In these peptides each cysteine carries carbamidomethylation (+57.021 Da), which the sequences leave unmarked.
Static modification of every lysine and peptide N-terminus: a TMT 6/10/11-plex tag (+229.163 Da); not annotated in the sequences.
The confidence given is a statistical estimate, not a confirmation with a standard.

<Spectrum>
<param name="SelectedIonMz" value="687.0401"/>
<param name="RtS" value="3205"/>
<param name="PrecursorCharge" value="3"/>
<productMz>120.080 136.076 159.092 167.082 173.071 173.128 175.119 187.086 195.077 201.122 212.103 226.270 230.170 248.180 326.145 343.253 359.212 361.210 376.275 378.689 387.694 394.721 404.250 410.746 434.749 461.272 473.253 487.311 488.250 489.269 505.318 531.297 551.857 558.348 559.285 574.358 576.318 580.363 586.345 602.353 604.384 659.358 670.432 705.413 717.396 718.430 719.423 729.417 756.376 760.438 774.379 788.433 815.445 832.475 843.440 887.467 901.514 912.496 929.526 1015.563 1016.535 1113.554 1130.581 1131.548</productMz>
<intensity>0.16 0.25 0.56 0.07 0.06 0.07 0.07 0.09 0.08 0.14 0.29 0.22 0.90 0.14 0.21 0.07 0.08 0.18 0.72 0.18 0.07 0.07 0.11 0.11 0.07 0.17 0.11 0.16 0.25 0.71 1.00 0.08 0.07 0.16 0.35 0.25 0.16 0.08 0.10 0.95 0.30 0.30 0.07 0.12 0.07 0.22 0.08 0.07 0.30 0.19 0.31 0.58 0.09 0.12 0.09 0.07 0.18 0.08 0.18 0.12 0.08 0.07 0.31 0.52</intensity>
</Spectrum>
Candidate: MQLWLNDPNNVEK (99%)
Modifications: only the fixed ones | Elemental formula: C86[13C]8H149N21[15N]2O26S | Theoretical neutral mass: 2058.0974 Da | Error: +0.5 ppm | Intensity explained: 60% | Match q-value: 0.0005 | Source protein: Homeobox protein cut-like 1 (CUX1, P39880) | Position in protein: 1185-1197 | Observed mass: 2058.098 Da | Order not fixed by the main ion series: none
Peaks accounted for: 505.318 y2, 602.353 b3, 230.170 intact tag, 376.275 y1, 489.269 b2, 788.433 b4, 159.092 Imm-W, 1130.581 b7, 604.384 y3, 212.103 int PN, 574.358 a3, 718.430 y4, 326.145 int PNN, 760.438 a4, 929.526 y6, 901.514 b5, 361.210 b1, 461.272 a2, 487.311 y2-18, 832.475 y5, 1015.563 b6, 815.445 y5-17, 912.496 y6-17, 1113.554 b7-17

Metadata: The specimen is from Homo sapiens. Enzyme used for proteolysis: trypsin. Fragmentation was carried out by HCD, with Orbitrap Fusion as the instrument.